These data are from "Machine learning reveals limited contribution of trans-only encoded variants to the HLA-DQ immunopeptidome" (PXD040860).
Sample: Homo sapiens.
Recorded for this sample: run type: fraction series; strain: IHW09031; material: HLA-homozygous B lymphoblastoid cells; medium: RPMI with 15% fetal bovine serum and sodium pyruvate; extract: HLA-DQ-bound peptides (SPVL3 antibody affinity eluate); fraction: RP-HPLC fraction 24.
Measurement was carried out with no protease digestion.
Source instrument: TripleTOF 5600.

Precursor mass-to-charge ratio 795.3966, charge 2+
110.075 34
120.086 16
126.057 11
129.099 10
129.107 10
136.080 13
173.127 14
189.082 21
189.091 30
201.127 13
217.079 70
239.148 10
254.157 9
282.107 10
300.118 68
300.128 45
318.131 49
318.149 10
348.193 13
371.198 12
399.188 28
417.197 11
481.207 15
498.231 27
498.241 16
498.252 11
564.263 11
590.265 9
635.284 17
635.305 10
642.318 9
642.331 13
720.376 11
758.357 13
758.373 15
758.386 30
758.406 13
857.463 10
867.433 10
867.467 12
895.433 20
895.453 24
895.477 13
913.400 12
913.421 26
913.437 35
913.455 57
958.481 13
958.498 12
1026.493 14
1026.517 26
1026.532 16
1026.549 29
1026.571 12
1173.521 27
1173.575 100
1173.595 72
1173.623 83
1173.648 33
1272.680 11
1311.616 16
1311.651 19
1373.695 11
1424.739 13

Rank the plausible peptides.
SETVFLPREDHLF
Confidence: probable

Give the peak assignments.
a2 189.091 | b2 217.079 | b3-H2O 300.118 | b3 318.131 | int. TVF 348.193 | b4-H2O 399.188 | b4 417.197 | int. PRED 498.231 | b5 564.263 | int. PREDH 635.284 | y7-H2O 895.433 | y7 913.455 | y8 1026.532 | y9 1173.595 | y10 1272.680 | b11 1311.616 | y11 1373.695 | b12 1424.739

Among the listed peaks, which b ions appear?
b2, b3, b4, b5, b11 and b12.